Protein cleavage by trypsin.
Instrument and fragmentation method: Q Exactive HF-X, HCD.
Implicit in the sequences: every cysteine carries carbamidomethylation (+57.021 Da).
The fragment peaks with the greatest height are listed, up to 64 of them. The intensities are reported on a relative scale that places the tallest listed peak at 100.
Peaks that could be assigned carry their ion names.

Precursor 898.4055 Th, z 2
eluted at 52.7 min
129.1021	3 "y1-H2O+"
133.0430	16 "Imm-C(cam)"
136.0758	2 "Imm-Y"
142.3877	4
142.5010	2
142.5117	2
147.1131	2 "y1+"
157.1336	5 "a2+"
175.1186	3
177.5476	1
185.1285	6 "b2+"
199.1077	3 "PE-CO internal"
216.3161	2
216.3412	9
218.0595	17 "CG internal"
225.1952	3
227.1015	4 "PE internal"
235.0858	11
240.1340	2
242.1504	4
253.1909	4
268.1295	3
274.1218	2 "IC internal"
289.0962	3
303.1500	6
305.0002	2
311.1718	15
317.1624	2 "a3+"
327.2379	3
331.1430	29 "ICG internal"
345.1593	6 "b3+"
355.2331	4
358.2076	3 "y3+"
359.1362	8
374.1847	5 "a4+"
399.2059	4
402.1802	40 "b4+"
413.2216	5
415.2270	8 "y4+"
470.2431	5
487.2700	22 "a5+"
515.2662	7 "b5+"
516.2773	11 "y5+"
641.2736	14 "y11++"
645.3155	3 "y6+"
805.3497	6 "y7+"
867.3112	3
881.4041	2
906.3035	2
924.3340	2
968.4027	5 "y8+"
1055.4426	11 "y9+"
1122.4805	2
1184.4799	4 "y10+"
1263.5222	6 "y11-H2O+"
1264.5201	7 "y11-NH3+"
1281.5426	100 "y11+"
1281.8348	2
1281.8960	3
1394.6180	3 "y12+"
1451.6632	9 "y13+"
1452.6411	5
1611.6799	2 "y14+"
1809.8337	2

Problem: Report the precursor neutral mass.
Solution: Applying (m/z − 1.00728) × 2 yields 1794.796 Da.

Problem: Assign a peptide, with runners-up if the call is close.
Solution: AICGLPESYCETGPNK, very strong, 99%

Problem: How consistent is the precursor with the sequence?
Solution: From the calculated m/z, 898.4031, an error of +2.7 ppm follows.